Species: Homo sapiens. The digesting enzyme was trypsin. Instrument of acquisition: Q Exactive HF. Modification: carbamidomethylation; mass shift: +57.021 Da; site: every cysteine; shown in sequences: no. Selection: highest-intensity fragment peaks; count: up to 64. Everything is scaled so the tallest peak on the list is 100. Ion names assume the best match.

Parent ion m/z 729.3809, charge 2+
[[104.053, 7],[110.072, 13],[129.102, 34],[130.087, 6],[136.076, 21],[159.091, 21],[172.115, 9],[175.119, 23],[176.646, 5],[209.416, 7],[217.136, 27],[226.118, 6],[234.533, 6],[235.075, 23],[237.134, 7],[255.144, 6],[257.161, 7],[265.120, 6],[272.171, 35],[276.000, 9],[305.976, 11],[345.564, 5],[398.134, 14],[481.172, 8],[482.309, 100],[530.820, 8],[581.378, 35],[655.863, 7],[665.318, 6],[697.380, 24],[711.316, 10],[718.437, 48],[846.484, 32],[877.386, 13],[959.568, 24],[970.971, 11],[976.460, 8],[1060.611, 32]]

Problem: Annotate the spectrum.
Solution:
m/z 175.119: y1
m/z 272.171: y2
m/z 482.309: y4
m/z 581.378: y5
m/z 718.437: y6
m/z 846.484: y7
m/z 959.568: y8
m/z 1060.611: y9
m/z 530.820: y9++
m/z 655.863: y11++
m/z 235.075: b2
m/z 398.134: b3
m/z 877.386: b7
m/z 976.460: b8
m/z 255.144: y2-NH3
m/z 481.172: b4-H2O
m/z 697.380: precursor-CH4SO++
m/z 237.134: internal HV
m/z 265.120: internal YT
m/z 104.053: imm(M)
m/z 110.072: imm(H)
m/z 136.076: imm(Y)

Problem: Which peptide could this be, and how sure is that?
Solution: M[Oxidation]SYTLQHVPIPR [confident]

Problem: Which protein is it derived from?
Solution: Glycine N-acyltransferase (GLYAT, Q6IB77), residues 275 to 286.

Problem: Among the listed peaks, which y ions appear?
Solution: y1, y2, y4, y5, y6, y7, y8, y9 and y11.

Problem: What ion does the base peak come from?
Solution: m/z 482.309 is assigned as y4, that is, the last 4 residues (PIPR), charge 1+.